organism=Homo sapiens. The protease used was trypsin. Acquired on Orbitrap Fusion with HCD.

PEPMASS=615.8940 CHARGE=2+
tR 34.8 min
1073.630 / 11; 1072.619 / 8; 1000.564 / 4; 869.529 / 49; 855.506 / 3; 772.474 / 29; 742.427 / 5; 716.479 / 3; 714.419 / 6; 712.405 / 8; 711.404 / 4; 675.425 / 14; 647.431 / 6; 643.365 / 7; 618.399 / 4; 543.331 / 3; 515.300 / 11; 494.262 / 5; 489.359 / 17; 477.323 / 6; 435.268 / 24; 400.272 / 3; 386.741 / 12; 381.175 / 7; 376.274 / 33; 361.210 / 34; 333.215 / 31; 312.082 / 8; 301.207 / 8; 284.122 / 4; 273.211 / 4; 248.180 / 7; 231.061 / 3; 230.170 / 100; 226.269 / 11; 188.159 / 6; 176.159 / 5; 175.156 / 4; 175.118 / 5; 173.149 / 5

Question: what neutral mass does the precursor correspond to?
Multiplying (m/z − 1.00728) by 2 gives a neutral mass of 1229.773 Da.

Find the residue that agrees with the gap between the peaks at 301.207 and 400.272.
They sit 99.065 apart, and that matches valine (V) (residue mass 99.068).

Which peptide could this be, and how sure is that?
(+229.16)-AVDQVIK(+229.16)
Chance of being right: 99%

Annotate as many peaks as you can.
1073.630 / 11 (n/a); 1072.619 / 8 (n/a); 1000.564 / 4 (n/a); 869.529 / 49 (n/a); 855.506 / 3 (b6); 772.474 / 29 (n/a); 742.427 / 5 (b5); 716.479 / 3 (y4); 714.419 / 6 (n/a); 712.405 / 8 (n/a); 711.404 / 4 (n/a); 675.425 / 14 (n/a); 647.431 / 6 (n/a); 643.365 / 7 (b4); 618.399 / 4 (n/a); 543.331 / 3 (n/a); 515.300 / 11 (b3); 494.262 / 5 (n/a); 489.359 / 17 (y2); 477.323 / 6 (n/a); 435.268 / 24 (n/a); 400.272 / 3 (b2); 386.741 / 12 (n/a); 381.175 / 7 (n/a); 376.274 / 33 (y1); 361.210 / 34 (n/a); 333.215 / 31 (n/a); 312.082 / 8 (n/a); 301.207 / 8 (b1); 284.122 / 4 (n/a); 273.211 / 4 (a1); 248.180 / 7 (n/a); 231.061 / 3 (n/a); 230.170 / 100 (cleaved tag); 226.269 / 11 (n/a); 188.159 / 6 (n/a); 176.159 / 5 (n/a); 175.156 / 4 (n/a); 175.118 / 5 (n/a); 173.149 / 5 (n/a)

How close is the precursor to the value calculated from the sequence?
By calculation the m/z is 615.8947, which means an error of -1.2 ppm.